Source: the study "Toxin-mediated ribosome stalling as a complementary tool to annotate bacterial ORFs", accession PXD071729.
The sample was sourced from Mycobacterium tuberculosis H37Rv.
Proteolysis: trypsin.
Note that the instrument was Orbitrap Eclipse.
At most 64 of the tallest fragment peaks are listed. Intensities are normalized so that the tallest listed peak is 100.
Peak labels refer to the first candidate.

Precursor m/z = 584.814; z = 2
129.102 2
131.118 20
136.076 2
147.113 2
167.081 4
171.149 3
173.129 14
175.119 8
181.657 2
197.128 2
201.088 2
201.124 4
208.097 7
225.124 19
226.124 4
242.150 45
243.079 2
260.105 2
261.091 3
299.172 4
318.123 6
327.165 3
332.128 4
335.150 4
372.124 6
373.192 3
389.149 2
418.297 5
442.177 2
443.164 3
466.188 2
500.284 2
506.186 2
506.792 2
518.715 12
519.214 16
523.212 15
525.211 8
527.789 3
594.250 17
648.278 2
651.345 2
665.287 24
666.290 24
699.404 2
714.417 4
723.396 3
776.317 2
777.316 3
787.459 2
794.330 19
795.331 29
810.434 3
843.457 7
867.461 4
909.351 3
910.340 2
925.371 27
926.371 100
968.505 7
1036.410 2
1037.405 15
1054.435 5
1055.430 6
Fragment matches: 129.10 (y1-18), 136.08 (Imm-Y), 147.11 (y1), 173.13 (a2), 201.12 (b2), 723.40 (y7), 810.43 (y8), 867.46 (y9), 968.51 (y10)
ID: SLTGSATYAVAK
Confidence: 0.90
Modifications: none
Calculated monoisotopic mass: 1167.6136 Da
Backbone bonds with an ion: 5 of 11
From protein: Large ribosomal subunit protein uL10 (rplJ, P9WHE7)
Observed mass: 1167.613 Da
Probable co-eluting peptide: IQMEAAGMC(cam)R (2+, m/z 583.76): 175.12 (y1), 242.15 (b2), 335.15 (y2), 373.19 (b3), 466.19 (y3), 523.21 (y4), 594.25 (y5), 665.29 (y6), 794.33 (y7), 925.37 (y8)